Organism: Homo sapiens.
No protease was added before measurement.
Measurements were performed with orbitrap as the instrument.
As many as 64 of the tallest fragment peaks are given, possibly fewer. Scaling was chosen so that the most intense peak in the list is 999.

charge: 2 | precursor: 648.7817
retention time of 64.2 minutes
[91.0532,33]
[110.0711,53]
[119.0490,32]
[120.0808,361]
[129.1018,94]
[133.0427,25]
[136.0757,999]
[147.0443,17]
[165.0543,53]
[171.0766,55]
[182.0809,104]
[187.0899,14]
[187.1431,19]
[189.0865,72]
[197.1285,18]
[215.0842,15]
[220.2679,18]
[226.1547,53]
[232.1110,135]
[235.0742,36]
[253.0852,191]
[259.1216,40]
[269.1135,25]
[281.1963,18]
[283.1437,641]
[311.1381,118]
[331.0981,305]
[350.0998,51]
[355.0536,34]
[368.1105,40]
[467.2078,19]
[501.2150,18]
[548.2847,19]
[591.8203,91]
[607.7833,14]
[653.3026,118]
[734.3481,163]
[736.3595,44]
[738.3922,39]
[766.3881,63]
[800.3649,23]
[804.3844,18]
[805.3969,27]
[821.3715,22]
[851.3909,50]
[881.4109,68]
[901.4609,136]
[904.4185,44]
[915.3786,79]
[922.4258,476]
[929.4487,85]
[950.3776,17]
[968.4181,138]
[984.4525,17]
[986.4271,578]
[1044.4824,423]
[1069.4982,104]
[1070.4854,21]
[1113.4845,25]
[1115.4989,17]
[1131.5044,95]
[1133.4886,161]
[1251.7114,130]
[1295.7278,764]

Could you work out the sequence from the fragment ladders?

With a charge of 2+, the precursor at m/z 648.7817 amounts to 1295.549 Da as a neutral molecule.

Reading from the C-terminal end, the y series starts at water plus a proton (19.018):
y2 253.0852: +234.0674 = possibly C + M, or M(+15.99) + S
y3 368.1105: +115.0253 = D
y? 800.3649: +432.2544 = an open gap
y? 915.3786: +115.0137 = D
y? 986.4271: +71.0485 = A
y? 1133.4886: +147.0615 = F
What is left from the last y ion to MH+: 163.07 = Y

b fragments, read from the N-terminus, starting with one proton (1.007):
b2 311.1381: +310.1308 = possibly F + Y
b? 653.3026: +342.1645 = possibly R + W
b? 766.3881: +113.0855 = L/I
b? 929.4487: +163.0606 = Y
b? 1044.4824: +115.0337 = D
b? 1131.5044: +87.0220 = S
From the last b ion to the whole peptide (MH+ - H2O): 147.04 = M(+15.99)

Given the precursor mass, the b ion at 653.3026 and the y ion at 800.3649 break bonds that are 156.10 apart: R

Match: YFADRLYDSM[Oxidation], calculated mass 1295.549 Da. Telling L from I takes more than these masses.

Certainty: confident
Identified fragments: 136.0757 = imm. Y, 283.1437 = a(2), 986.4271 = y(8), 922.4258 = y(8)-64, 1044.4824 = b(8), 120.0808 = imm. F, 253.0852 = y(2), 1133.4886 = y(9), 968.4181 = y(8)-18, 311.1381 = b(2), 653.3026 = b(5), 1069.4982 = y(9)-64, 1131.5044 = b(9), 929.4487 = b(7), 915.3786 = y(7), 189.0865 = y(2)-64, 766.3881 = b(6), 350.0998 = y(3)-18, 851.3909 = y(7)-64, 736.3595 = y(6)-64, 368.1105 = y(3), 738.3922 = a(6), 235.0742 = y(2)-18, 1113.4845 = b(9)-18, 800.3649 = y(6), 548.2847 = int(DRLY)